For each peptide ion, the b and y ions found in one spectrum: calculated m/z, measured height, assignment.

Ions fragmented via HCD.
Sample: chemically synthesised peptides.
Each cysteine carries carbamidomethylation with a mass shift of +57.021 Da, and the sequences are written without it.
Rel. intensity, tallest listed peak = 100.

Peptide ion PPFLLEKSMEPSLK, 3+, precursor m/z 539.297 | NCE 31
147.113 40 y1
195.113 4 b2
260.197 11 y2
342.181 9 b3
347.229 3 y3
444.282 68 y4
455.265 23 b4
456.763 8 b8++
460.250 12 y8++
522.283 4 b9++
524.771 3 y9++
568.349 24 b5
573.324 25 y5
581.313 9 y10++
635.331 4 b11++
637.855 22 y11++
678.847 10 b12++
697.392 38 b6
704.365 29 y6
711.389 26 y12++
735.389 10 b13++
759.915 100 y13++
791.397 67 y7
825.487 17 b7
919.492 14 y8
1048.534 12 y9
1161.618 9 y10
1172.602 4 b10

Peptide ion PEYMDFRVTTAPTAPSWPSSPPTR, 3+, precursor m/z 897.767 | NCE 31
175.119 11 y1
227.103 27 b2
371.198 9 y7++
373.219 2 y3
390.166 10 b3
464.238 5 y8++
470.205 2 b7++
470.272 16 y4
556.280 12 y10++
557.304 8 y5
570.263 3 b9++
591.799 4 y11++
620.787 6 b10++
636.233 4 b5
644.336 11 y6
656.306 10 b11++
690.849 4 y13++
704.832 5 b12++
741.389 100 y7
755.356 6 b13++
839.401 2 b15++
927.468 11 y8
1014.500 14 y9
1028.534 9 y19++
1086.048 6 y20++
1111.553 68 y10
1139.519 3 b9
1151.568 4 y21++
1182.590 7 y11
1233.099 13 y22++
1240.567 4 b10
1283.638 14 y12
1297.621 4 y23++
1311.604 24 b11
1380.691 11 y13
1509.704 5 b13
1552.775 9 y15
1580.741 14 b14

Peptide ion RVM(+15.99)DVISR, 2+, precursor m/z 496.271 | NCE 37
175.119 74 y1
256.177 3 b2
259.623 1 b4++
262.151 8 y2
375.235 6 y3
403.212 3 b3
409.215 1 b7++
474.303 100 y4
518.239 34 b4
589.330 13 y5
617.308 21 b5
730.392 11 b6
817.424 5 b7
835.434 6 y7

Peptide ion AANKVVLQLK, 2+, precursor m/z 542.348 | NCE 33
143.081 26 b2
147.113 39 y1
257.124 17 b3
260.197 40 y2
348.724 3 b7++
385.219 16 b4
388.255 20 y3
412.753 4 b8++
414.289 15 y7++
471.311 35 y8++
484.288 38 b5
501.340 43 y4
506.829 21 y9++
583.356 25 b6
600.408 87 y5
696.440 22 b7
699.476 100 y6
824.499 14 b8
827.571 26 y7
937.583 4 b9
941.614 15 y8
1012.651 1 y9

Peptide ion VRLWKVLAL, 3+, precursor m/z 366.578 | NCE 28
132.102 100 y1
203.139 19 y2
256.177 17 b2
342.221 8 b5++
369.261 10 b3
391.755 24 b6++
448.297 26 b7++
483.816 11 b8++
499.829 9 y8++
543.386 10 y5
555.340 51 b4
683.435 52 b5
782.504 17 b6

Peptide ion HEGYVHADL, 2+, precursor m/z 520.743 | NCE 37
132.102 10 y1
247.129 10 y2
267.109 46 b2
324.130 31 b3
362.164 30 b6++
455.225 21 y4
487.194 39 b4
586.262 100 b5

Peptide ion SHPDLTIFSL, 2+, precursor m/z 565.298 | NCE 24
132.102 24 y1
219.134 100 y2
225.098 12 b2
366.202 29 y3
382.701 7 b7++
437.178 1 b4
456.235 24 b8++
479.286 2 y4
499.751 29 b9++
550.262 7 b5
580.334 1 y5
651.310 19 b6
764.394 84 b7
905.498 2 y8
911.462 99 b8
998.494 26 b9

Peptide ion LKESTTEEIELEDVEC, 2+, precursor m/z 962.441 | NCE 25
179.048 100 y1
308.091 84 y2
522.186 11 y4
580.788 12 b10++
759.365 61 b13++
764.313 14 y6
789.399 14 b7
918.441 37 b8
1031.526 53 b9
1160.568 35 b10
1273.652 27 b11
1402.695 28 b12
1517.722 46 b13
1616.790 56 b14
1745.833 22 b15

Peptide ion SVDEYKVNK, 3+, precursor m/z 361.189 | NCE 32
147.113 100 y1
187.108 47 b2
244.663 3 y4++
261.156 86 y2
326.195 18 y5++
360.224 81 y3
448.230 19 y7++
468.227 23 b8++
488.319 42 y4
651.382 53 y5
780.425 6 y6
895.452 9 y7

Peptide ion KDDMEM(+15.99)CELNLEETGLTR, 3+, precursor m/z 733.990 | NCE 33
175.119 92 y1
244.129 5 b2
276.167 17 y2
359.156 8 b3
383.641 12 b6++
389.251 13 y3
446.272 37 y4
490.197 7 b4
528.178 5 b8++
547.320 66 y5
619.239 16 b5
676.362 96 y6
766.275 20 b6
805.405 100 y7
918.489 42 y8
926.305 12 b7
1032.532 34 y9
1055.348 33 b8
1145.616 10 y10
1168.432 10 b9
1282.475 11 b10

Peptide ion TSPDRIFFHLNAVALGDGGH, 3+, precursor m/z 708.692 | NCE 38
156.077 100 y1
189.087 8 b2
213.098 19 y2
270.120 33 y3
286.140 2 b3
335.680 1 b6++
385.147 11 y4
409.214 2 b7++
442.168 35 y5
482.748 1 b8++
512.265 1 y11++
551.277 26 b9++
555.252 19 y6
557.268 7 b5
607.819 10 b10++
626.289 23 y7
664.841 28 b11++
670.352 4 b6
700.359 18 b12++
725.358 6 y8
749.894 3 b13++
784.404 1 y15++
785.412 2 b14++
796.395 4 y9
817.420 12 b7
862.455 1 y16++
910.438 4 y10
964.489 43 b8
1023.522 2 y11
1101.548 10 b9
1214.632 1 b10

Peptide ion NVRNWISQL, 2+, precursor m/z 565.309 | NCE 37
132.102 41 y1
347.193 10 y3
370.220 16 b3
484.263 42 b4
670.342 100 b5
783.426 43 b6
870.458 11 b7
998.517 14 b8